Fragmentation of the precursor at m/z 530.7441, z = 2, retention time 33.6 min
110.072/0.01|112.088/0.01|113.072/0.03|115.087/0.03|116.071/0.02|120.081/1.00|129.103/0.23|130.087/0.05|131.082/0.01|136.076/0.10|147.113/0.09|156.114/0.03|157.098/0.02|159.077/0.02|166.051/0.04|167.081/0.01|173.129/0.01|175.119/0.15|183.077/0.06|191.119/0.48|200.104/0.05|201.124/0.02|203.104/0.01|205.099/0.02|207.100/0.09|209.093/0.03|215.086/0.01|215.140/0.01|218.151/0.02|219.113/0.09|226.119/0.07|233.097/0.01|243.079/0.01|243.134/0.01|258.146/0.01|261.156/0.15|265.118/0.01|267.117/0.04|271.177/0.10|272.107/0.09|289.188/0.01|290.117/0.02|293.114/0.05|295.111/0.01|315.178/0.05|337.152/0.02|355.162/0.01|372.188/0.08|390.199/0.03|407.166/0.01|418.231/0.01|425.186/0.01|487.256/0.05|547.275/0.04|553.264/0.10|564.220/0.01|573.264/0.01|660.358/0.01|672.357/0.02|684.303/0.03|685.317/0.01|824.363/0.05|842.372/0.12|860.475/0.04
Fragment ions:
- 147.113: y1 +K
- 261.156: y2 +N
- 390.199: y3 +E
- 553.264: y4 +Y
- 684.303: y5 +M
- 842.372: y7 +GT
- 219.113: b2 +AF
- 129.103: y1-H2O
- 130.087: y1-NH3
- 372.188: y3-H2O
- 824.363: y7-H2O
- 191.119: a2
- 131.082: internal-GT-CO
- 159.077: internal-GT
- 205.099: internal-FG
- 215.086: internal-TM-H2O
- 233.097: internal-TM
- 265.118: internal-YE-CO
- 267.117: internal-MY-CO
- 272.107: internal-GTM-H2O
- 290.117: internal-GTM
- 293.114: internal-YE
- 295.111: internal-MY
- 120.081: Imm-F
- 136.076: Imm-Y
Possible identities:
1. AFGTMYENK	confident, 99%
Modifications: none; Monoisotopic mass: 1059.4695 Da; Precursor mass error: +3.9 ppm; Explained intensity: 71%; Backbone bonds with an ion: 6 of 8; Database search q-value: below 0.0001; Order taken from the database: A1-F2, G3-T4
Further peaks fit a co-eluting peptide: AQSLIEEAAK [z=2] - b2 200.104, y2 218.151, y3 289.188, y4 418.231, y5 547.275, y6 660.358, y8 860.475

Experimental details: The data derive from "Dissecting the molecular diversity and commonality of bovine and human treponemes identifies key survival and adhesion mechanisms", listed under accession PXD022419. Recorded for this sample: material: cell pellet. Proteins were cut into peptides with trypsin. Analysis was carried out on Q Exactive.